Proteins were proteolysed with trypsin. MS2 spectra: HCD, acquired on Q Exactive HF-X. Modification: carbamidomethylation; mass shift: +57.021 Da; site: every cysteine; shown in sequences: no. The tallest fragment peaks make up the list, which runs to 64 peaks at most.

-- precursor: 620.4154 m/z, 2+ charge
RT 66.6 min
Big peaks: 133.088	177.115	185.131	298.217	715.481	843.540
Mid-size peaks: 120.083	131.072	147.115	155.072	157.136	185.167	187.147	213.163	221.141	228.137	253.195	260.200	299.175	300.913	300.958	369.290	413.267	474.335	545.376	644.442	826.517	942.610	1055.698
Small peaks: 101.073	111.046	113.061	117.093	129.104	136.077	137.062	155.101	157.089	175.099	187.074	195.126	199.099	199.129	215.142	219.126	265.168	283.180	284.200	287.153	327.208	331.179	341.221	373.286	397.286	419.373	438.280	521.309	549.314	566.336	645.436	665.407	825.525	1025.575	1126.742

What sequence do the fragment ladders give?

The precursor has m/z 620.4154 and charge 2+, which gives a neutral mass of 1238.816 Da.

Starting from water plus a proton (19.018), the y series reads from the C-terminus:
y1 147.115: +128.097 = K
y2 260.200: +113.085 = L/I
y3 373.286: +113.086 = L/I
y4 474.335: +101.049 = T
y5 545.376: +71.041 = A
y6 644.442: +99.066 = V
y7 715.481: +71.039 = A
y8 843.540: +128.059 = Q
y9 942.610: +99.070 = V
y10 1055.698: +113.088 = L/I
y11 1126.742: +71.044 = A
Whole peptide (MH+) minus the last y ion: 113.08 = L/I

b series from the N-terminal end, starting value H+ (1.007):
b2 185.131: +184.124 = a gap (could be A + L/I, in either order)
b3 298.217: +113.086 = L/I
b4 397.286: +99.069 = V

matched_peptide = LALVQAVATILK; calculated_mass = 1238.796 Da. Note that the steps do not separate L from I.

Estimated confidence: near certain, 99%
Assigned peaks: 185.131 b2, 843.540 y8, 298.217 b3, 715.481 y7, 942.610 y9, 157.136 a2, 185.167 int(LV-CO), 826.517 y8-NH3, 187.147 int(TI-CO), 644.442 y6, 545.376 y5, 1055.698 y10, 369.290 a4, 147.115 y1, 260.200 y2, 228.137 int(VQ), 474.335 y4, 413.267 y8-H2O 2+, 213.163 int(LV), 299.175 int(VQA), 397.286 b4, 215.142 int(TI), 284.200 int(ALV), 129.104 y1-H2O, 373.286 y3, 101.073 immonium Q, 825.525 y8-H2O, 341.221 int(LVQ), 1126.742 y11